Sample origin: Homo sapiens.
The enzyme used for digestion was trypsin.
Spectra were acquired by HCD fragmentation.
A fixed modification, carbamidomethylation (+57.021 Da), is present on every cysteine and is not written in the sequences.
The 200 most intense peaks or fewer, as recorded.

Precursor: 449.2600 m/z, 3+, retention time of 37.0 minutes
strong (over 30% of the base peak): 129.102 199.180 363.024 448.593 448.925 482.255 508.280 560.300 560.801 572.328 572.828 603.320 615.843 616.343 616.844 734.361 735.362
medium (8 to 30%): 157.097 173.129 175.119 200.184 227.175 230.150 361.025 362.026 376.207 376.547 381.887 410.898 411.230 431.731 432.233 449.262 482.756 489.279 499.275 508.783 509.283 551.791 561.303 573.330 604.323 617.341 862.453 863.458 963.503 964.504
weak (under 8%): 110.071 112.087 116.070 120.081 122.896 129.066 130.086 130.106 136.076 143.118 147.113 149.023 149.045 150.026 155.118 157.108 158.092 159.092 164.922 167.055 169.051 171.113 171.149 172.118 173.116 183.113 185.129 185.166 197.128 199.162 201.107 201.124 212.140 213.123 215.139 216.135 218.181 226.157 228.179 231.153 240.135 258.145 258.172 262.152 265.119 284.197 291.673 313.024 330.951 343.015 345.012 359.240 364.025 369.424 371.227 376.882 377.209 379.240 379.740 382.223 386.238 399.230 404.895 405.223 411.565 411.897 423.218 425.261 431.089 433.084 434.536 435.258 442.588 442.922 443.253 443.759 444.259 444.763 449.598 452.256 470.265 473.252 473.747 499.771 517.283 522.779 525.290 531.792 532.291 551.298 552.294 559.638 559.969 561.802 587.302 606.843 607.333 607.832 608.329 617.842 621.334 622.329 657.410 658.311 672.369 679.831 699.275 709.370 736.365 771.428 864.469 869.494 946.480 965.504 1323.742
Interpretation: LIGVTKMNINSR
Match confidence: 0.99
Close rivals: n/a
Mods: none
Molecular formula: C57H104N18O17S
Calculated mass: 1344.7548 Da
Precursor mass error: +2.5 ppm
Bond coverage: 10 of 11
From protein: Protein FAM167A (FAM167A, Q96KS9)
Taxon: Homo sapiens
What each peak is: {"112.09": "R-NH3 immonium", "129.10": "int. GV-CO", "130.11": "int. GV-CO isotope", "143.12": "int. IG-CO", "157.10": "int. GV", "157.11": "y1-H2O+", "158.09": "y1-NH3+", "171.11": "int. IG", "173.13": "int. VT-CO", "175.12": "y1+", "183.11": "int. VT-H2O", "199.18": "a2+", "200.18": "a2+ isotope", "201.12": "int. VT", "212.14": "int. TK-H2O", "227.18": "b2+", "228.18": "b2+ isotope", "230.15": "int. TK", "231.15": "int. TK isotope", "240.14": "int. GVT-H2O", "258.15": "int. GVT", "262.15": "y2+", "284.20": "b3+", "371.23": "int. IGVT", "386.24": "int. GVTK", "411.57": "y11+++", "411.90": "y11+++ isotope", "423.22": "y7-NH3++", "431.73": "y7++", "432.23": "y7++ isotope", "473.25": "y8-H2O++", "473.75": "y8-NH3++", "482.26": "y8++", "482.76": "y8++ isotope", "489.28": "y4+", "522.78": "y9-H2O++", "531.79": "y9++", "532.29": "y9++ isotope", "551.30": "y10-H2O++", "551.79": "y10-NH3++", "552.29": "y10-NH3++ isotope", "560.30": "y10++", "560.80": "y10++ isotope", "561.30": "y10++ 2nd isotope", "561.80": "y10++ 3rd isotope", "603.32": "y5+", "604.32": "y5+ isotope", "607.83": "y11-H2O++", "608.33": "y11-H2O++ isotope", "734.36": "y6+", "735.36": "y6+ isotope", "736.37": "y6+ 2nd isotope", "862.45": "y7+", "863.46": "y7+ isotope", "864.47": "y7+ 2nd isotope", "946.48": "y8-NH3+", "963.50": "y8+", "964.50": "y8+ isotope", "965.50": "y8+ 2nd isotope"}